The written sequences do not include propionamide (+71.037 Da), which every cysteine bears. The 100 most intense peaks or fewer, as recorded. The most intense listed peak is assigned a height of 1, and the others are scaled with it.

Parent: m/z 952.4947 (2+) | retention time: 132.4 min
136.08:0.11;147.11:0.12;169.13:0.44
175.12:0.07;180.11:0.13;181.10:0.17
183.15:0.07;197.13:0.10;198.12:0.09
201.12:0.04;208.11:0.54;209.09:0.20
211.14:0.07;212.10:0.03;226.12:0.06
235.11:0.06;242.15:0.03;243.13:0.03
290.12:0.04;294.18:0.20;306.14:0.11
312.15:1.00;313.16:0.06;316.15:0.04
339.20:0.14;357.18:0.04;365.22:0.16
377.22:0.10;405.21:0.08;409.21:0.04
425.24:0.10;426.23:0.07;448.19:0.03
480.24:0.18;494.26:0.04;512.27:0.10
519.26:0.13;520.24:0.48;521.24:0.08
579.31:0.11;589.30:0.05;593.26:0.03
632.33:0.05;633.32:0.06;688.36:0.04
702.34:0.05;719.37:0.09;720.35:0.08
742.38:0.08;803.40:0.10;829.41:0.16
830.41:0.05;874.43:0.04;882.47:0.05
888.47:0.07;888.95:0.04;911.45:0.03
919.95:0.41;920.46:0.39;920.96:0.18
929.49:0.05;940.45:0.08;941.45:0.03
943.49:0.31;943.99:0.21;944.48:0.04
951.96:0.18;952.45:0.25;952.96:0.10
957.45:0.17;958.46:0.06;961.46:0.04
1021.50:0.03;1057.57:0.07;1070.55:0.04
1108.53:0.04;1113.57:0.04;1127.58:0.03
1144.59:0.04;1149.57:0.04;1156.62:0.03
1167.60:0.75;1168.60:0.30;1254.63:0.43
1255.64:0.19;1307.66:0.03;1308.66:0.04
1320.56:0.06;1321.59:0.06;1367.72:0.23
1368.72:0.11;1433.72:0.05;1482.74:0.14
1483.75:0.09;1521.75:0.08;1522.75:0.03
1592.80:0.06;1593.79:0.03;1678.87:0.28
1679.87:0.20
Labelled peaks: 136.08 is Imm-Y; 147.11 is y1+; 169.13 is int. PV-CO; 183.15 is int. PI-CO; 197.13 is int. PV; 198.12 is a2+; 201.12 is int. LS; 208.11 is b2-H2O+; 209.09 is b2-NH3+; 211.14 is int. PI; 226.12 is b2+; 242.15 is int. IQ; 294.18 is y2+; 306.14 is b3-NH3+; 312.15 is int. PVD; 313.16 is int. PVD M+1; 316.15 is int. DLS; 339.20 is int. PIQ; 365.22 is y3+; 405.21 is b4-NH3+; 409.21 is int. PPVD; 425.24 is int. PVDL; 426.23 is int. SPIQ; 480.24 is y4+; 512.27 is int. PVDLS; 519.26 is b5-H2O+; 520.24 is b5-NH3+; 521.24 is b5-NH3+ M+1; 579.31 is y5+; 589.30 is int. PIQSY; 632.33 is b6-H2O+; 633.32 is b6-NH3+; 688.36 is int. PIQSYV; 719.37 is b7-H2O+; 720.35 is b7-NH3+; 742.38 is y6+; 829.41 is y7+; 830.41 is y7+ M+1; 888.47 is y16++; 943.49 is prec-H2O++; 943.99 is prec-H2O++ M+1; 944.48 is prec-H2O++ M+2; 1057.57 is b10-H2O+; 1070.55 is y9+; 1144.59 is b11-H2O+; 1167.60 is y10+; 1168.60 is y10+ M+1; 1254.63 is y11+; 1255.64 is y11+ M+1; 1307.66 is b12-H2O+; 1308.66 is b12-H2O+ M+1; 1367.72 is y12+; 1368.72 is y12+ M+1; 1482.74 is y13+; 1483.75 is y13+ M+1; 1521.75 is b14-H2O+; 1522.75 is b14-H2O+ M+1; 1592.80 is b15-H2O+; 1678.87 is y15+; 1679.87 is y15+ M+1
Peptide: QPPVDLSPIQSYVDAFK - 0.99
Modified residues: none
Elemental formula: C88H134N20O27
Calculated monoisotopic mass: 1902.9727 Da
Precursor mass error: +1.1 ppm
Bonds covered: 14 of 16
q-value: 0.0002
Observed mass: 1902.975 Da
Stretches of unproven order: P3-V4, I9-Q10

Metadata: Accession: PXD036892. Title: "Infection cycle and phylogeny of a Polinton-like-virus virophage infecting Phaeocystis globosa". Conditions of this sample: method: Q Exactive HF. Peptides were generated by digestion with trypsin. Fragmentation type: HCD.